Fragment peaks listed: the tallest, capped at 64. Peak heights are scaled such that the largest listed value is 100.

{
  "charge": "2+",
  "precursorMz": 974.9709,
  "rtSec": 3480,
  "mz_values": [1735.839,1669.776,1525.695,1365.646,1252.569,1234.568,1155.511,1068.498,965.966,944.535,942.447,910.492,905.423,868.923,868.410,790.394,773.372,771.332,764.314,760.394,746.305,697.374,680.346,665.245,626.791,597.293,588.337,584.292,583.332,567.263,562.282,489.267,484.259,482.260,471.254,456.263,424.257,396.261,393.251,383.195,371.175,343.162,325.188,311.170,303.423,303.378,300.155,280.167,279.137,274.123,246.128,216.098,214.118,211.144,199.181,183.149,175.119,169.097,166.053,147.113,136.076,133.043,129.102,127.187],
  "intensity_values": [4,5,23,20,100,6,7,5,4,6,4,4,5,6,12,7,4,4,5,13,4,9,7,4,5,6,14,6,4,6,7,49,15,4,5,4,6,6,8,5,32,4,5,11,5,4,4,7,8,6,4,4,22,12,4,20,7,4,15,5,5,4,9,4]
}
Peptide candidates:
* VNPIC[Carbamidomethyl]LPSYDSDVPTGSK	confident, 99%
Formula: C84H133N21O30S | Explained intensity: 75% | Backbone bonds with an ion: 12 of 17 | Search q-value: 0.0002 | Order taken from the database: V1-N2, S11-D12, P14-S17
Peak labels:
147.113	y1
489.267	y5
588.337	y6
790.394	y8
905.423	y9
1068.498	y10
1155.511	y11
1252.569	y12
626.791	y12++
1365.646	y13
1525.695	y14
1735.839	y16
868.410	y16++
214.118	b2
311.170	b3
424.257	b4
584.292	b5
697.374	b6
129.102	y1-H2O
471.254	y5-H2O
773.372	y8-NH3
1234.568	y12-H2O
567.263	b5-NH3
680.346	b6-NH3
396.261	a4
965.966	precursor-H2O++
183.149	int. PI-CO
211.144	int. PI
246.128	int. IC[Carbamidomethyl]-CO
274.123	int. IC[Carbamidomethyl]
325.188	int. NPI
343.162	int. PTGS
371.175	int. PIC[Carbamidomethyl]
484.259	int. PIC[Carbamidomethyl]L
665.245	int. PSYDSD
133.043	imm(C(cam))
136.076	imm(Y)

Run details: Proteins were proteolysed with trypsin. Frag. method: HCD.